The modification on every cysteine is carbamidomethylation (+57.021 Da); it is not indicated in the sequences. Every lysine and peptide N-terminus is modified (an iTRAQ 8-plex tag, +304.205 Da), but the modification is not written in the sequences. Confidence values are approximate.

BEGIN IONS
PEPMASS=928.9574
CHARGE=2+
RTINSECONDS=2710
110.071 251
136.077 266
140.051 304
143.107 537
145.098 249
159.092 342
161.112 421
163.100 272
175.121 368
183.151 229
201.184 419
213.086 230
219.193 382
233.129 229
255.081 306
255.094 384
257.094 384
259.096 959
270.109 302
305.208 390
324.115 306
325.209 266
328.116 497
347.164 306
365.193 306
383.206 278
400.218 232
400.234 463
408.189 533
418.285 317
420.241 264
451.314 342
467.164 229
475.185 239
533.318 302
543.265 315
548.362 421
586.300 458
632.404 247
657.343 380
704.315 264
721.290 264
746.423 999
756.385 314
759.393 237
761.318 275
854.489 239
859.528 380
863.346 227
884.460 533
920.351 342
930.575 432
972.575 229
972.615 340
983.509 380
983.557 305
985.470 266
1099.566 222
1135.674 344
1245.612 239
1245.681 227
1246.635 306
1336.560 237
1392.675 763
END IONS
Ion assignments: [(175.121, "y1+ +R"), (400.234, "y4+ +PAG"), (586.300, "y6+ +GE"), (657.343, "y7+ +A"), (756.385, "y8+ +V"), (884.460, "y9+ +Q"), (983.509, "y10+ +V"), (1245.612, "y12+ +FD"), (1392.675, "y13+ +F"), (759.393, "b3+ +CFF"), (383.206, "y4-NH3+"), (1246.635, "y12+ M+1")]
Suggested sequence: CFFDVQVAGEPAGR
Reliability: confident, 99%
PTMs: only the fixed ones; Calculated monoisotopic mass: 1855.9194 Da; Intensity explained: 21%; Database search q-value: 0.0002; Order taken from the database: G9-E10, P11-G13

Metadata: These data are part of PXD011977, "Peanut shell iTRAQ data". The sample was taken from Arachis hypogaea. Sample details: run type: fraction series; material: shell; extract: high-pH reversed-phase peptide fraction; itraq channels: mixed treatment conditions. Proteins were cut into peptides with trypsin. These spectra were measured on TripleTOF 5600.